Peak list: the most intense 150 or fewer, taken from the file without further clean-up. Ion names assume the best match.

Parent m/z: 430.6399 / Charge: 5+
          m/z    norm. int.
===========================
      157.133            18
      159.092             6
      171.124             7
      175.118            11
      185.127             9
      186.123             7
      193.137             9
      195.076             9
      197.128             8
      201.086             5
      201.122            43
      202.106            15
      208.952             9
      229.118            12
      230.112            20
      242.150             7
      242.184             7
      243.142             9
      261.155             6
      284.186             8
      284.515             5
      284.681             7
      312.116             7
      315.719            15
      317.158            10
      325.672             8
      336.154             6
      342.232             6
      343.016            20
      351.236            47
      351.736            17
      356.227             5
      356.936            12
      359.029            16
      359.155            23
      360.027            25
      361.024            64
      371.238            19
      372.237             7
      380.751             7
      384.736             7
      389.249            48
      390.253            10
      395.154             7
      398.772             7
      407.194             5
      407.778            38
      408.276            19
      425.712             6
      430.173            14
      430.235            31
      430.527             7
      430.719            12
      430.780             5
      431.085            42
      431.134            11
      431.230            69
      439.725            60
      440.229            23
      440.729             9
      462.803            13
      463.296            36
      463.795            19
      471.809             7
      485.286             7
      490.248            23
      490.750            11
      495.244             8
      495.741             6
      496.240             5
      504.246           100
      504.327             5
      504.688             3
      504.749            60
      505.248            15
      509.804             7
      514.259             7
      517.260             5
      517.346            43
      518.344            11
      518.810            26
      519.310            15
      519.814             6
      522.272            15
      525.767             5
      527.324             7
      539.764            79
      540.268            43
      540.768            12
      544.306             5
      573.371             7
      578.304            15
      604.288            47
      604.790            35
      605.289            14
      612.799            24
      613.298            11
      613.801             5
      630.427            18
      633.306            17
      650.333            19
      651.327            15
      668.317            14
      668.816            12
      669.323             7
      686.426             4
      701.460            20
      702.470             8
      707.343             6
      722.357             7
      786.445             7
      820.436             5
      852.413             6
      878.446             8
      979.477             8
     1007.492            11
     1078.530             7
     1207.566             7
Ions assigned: 389.25 is y4, 517.35 is y5 +K, 630.43 is y6 +L, 315.72 is y6(2+), 701.46 is y7 +A, 351.24 is y7(2+), 407.78 is y8(2+) +L, 471.81 is y9(2+) +Q, 229.12 is b2 +DL, 650.33 is b5 +QHR, 325.67 is b5(2+), 878.45 is b7 +LD, 439.73 is b7(2+), 1007.49 is b8 +E, 504.25 is b8(2+), 1078.53 is b9 +A, 539.76 is b9(2+), 1207.57 is b10 +E, 604.29 is b10(2+), 668.32 is b11(2+) +Q, 371.24 is y4-18, 463.30 is y9-17(2+), 527.32 is y10-18(2+), 633.31 is b5-17, 317.16 is b5-17(2+), 495.24 is b8-18(2+), 201.12 is a2, 157.13 is internal LA-28, 185.13 is internal LA, 186.12 is internal KG, 201.09 is internal EA, 242.15 is internal LQ, 242.18 is internal LK, 243.14 is internal KGG, 356.23 is internal LKGG, 514.26 is internal RLDE, 351.74 is y7(2+) isotope, 390.25 is y4 isotope, 408.28 is y8(2+) isotope, 440.23 is b7(2+) isotope, 440.73 is b7(2+) 2nd isotope, 463.80 is y9-17(2+) isotope, 495.74 is b8-18(2+) isotope, 496.24 is b8-18(2+) 2nd isotope, 504.75 is b8(2+) isotope, 505.25 is b8(2+) 2nd isotope, 540.27 is b9(2+) isotope, 540.77 is b9(2+) 2nd isotope, 604.79 is b10(2+) isotope, 605.29 is b10(2+) 2nd isotope, 668.82 is b11(2+) isotope, 669.32 is b11(2+) 2nd isotope
Possible sequences: {"DLQHRLDEAEQLALKGGKK": "about even", "DLQHRLDEAEQIALKGGKK": "about even"}
The I/L forms fit the peaks equally well.

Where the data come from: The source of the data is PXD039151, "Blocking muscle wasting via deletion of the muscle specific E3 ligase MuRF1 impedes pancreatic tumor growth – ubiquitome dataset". Sample origin: Mus musculus. The study asks whether the muscle-specific E3 ubiquitin ligase MuRF1 is required for muscle wasting caused by pancreatic cancer. Wild-type and MuRF1 knockout mice received orthotopic KPC pancreatic tumor cells or saline (sham), and tibialis anterior muscles were collected over tumor progression. This dataset covers the ubiquitinome, measured on pooled muscle samples per group. Experimental condition: material: tibialis anterior muscle (pooled); extract: diGly (K-ε-GG) ubiquitin remnant peptide enrichment. The protease used was trypsin. Tandem mass spectra were obtained on Orbitrap Fusion Lumos by means of HCD fragmentation.